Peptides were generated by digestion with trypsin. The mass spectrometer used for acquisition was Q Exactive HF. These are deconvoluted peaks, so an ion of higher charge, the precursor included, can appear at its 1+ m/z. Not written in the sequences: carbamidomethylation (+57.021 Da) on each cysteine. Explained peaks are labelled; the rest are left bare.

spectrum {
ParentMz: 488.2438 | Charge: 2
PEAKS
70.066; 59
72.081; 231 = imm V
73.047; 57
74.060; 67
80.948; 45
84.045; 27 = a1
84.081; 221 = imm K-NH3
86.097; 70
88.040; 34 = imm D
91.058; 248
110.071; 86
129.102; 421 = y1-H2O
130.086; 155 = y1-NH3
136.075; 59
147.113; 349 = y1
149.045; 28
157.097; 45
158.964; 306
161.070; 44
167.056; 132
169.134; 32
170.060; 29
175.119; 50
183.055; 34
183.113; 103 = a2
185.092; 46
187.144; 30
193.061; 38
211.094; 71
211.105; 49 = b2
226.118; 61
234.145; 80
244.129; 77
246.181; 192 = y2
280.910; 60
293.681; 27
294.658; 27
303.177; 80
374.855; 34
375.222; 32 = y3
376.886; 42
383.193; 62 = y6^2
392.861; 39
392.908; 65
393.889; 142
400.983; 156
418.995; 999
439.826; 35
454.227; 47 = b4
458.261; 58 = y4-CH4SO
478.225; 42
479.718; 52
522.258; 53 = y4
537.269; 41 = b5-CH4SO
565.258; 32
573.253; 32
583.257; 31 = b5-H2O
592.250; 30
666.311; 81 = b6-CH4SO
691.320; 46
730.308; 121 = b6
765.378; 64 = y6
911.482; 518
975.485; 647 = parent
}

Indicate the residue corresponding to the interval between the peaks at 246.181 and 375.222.
The match is glutamate (E): gap 129.041, residue mass 129.043.

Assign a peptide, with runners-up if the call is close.
1. (pyro)-QVDKM(ox)EVK, probability 0.99

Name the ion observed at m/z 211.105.
The peak at m/z 211.105 is b2: the first 2 residues (QV), charge 1+.